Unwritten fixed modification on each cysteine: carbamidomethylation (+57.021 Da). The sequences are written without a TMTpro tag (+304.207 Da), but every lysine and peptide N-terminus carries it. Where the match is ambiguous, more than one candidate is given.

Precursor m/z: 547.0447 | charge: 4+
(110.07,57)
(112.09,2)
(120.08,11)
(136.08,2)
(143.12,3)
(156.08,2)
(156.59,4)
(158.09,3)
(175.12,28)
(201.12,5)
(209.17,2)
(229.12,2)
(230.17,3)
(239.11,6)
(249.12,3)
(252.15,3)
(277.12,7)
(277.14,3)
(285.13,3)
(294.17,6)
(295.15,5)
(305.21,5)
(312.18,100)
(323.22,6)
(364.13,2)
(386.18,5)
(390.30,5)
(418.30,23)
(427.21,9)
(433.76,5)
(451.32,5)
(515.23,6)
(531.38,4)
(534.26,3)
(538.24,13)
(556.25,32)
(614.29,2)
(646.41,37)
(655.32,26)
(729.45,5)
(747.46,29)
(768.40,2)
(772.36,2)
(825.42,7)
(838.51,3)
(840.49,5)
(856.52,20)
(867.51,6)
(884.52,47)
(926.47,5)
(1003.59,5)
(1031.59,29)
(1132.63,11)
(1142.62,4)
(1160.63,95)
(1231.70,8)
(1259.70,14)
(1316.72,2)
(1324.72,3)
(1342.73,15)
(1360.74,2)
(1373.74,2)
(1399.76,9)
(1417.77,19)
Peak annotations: 312.18 [y2]; 1160.63 [b7]; 110.07 [imm H]; 884.52 [b5]; 646.41 [b3]; 556.25 [y4]; 747.46 [b4]; 1031.59 [b6]; 175.12 [y1]; 655.32 [y5]; 418.30 [b1]; 856.52 [a5]; 1417.77 [b10]; 1342.73 [b9-18]; 1259.70 [b8]; 538.24 [y4-18]; 1132.63 [a7]; 120.08 [imm F]; 1399.76 [b10-18]; 427.21 [y3]; 1231.70 [a8]; 825.42 [y7]; 277.12 [FE internal]; 515.23 [THFE internal]; 239.11 [TH internal]; 294.17 [y2-18]; 390.30 [a1]; 729.45 [b4-18]; 305.21 [intact tag]; 433.76 [b5-18^2]; 295.15 [y2-17]; 201.12 [VT internal]; 926.47 [y8]; 386.18 [THF internal]; 1003.59 [a6]; 531.38 [b2]; 1142.62 [b7-18]; 156.59 [y2^2]; 158.09 [y1-17]; 249.12 [FE-28 internal]; 285.13 [HF internal]; 229.12 [ID internal]; 112.09 [imm R-17]; 1360.74 [b9]; 768.40 [y6]
Possible sequences:
  IIDTHFEVTGLVEDHR (99%)
Mods: only the fixed ones | Theoretical neutral mass: 2184.1500 Da | Error: -0.1 ppm | Matched intensity: 93% | Cleavages seen: 15 of 15 | Source protein: Titin (TTN, Q8WZ42) | Termini: one end was not made by the enzyme | Stretches of unproven order: none

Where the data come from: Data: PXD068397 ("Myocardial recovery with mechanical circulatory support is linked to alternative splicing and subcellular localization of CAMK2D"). The origin of the sample is Homo sapiens. The proteins underwent trypsin digestion. Run on Q Exactive HF-X. Peaks come from MaxQuant's processed lists, in which most multiply charged fragments are given as 1+.